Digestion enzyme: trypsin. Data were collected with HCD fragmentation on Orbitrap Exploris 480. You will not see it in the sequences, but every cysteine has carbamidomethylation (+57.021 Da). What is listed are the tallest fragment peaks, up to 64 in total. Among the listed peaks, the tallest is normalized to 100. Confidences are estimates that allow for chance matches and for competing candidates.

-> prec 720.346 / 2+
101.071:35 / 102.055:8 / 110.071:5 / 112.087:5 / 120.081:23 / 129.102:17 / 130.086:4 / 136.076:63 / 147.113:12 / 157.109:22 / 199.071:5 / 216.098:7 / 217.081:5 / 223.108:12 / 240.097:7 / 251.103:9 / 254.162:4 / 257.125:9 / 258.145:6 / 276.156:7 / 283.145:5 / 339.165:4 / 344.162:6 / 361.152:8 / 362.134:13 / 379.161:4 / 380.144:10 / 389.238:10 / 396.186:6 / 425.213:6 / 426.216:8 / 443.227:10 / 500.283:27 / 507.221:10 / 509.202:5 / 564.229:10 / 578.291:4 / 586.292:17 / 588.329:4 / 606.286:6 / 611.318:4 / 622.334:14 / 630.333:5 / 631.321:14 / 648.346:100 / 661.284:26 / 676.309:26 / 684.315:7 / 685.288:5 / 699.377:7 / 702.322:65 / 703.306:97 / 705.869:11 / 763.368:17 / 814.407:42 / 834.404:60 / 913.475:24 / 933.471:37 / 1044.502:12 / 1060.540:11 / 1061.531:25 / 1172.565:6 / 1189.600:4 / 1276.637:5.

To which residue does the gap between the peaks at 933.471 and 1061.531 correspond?
Observed difference: 128.060. Matching residue: glutamine (Q). Residue mass: 128.059.

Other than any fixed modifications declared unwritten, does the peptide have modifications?
The answer is no.

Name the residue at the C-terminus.
Lysine, i.e. K.

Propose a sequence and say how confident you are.
YSQQVADCVLEK
How sure: confident
Close rivals: none found

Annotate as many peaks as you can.
147.113 -> y1; 276.156 -> y2; 389.238 -> y3; 648.346 -> y5; 763.368 -> y6; 834.404 -> y7; 933.471 -> y8; 1061.531 -> y9; 1189.600 -> y10; 1276.637 -> y11; 251.103 -> b2; 379.161 -> b3; 507.221 -> b4; 606.286 -> b5; 129.102 -> y1-18; 130.086 -> y1-17; 258.145 -> y2-18; 630.333 -> y5-18; 631.321 -> y5-17; 1044.502 -> y9-17; 1172.565 -> y10-17; 586.292 -> y10-18^2+; 361.152 -> b3-18; 362.134 -> b3-17; 223.108 -> a2; 578.291 -> a5; 216.098 -> int(SQ); 257.125 -> int(QQ); 443.227 -> int(SQQV); 101.071 -> imm(Q); 102.055 -> imm(E); 136.076 -> imm(Y)
Likely also present: ESYFVDAQPQQK, 2+, precursor 720.35. Ions: 217.081 -> b2; 380.144 -> b3; 500.283 -> y4; 699.377 -> y6; 814.407 -> y7; 913.475 -> y8; 1060.540 -> y9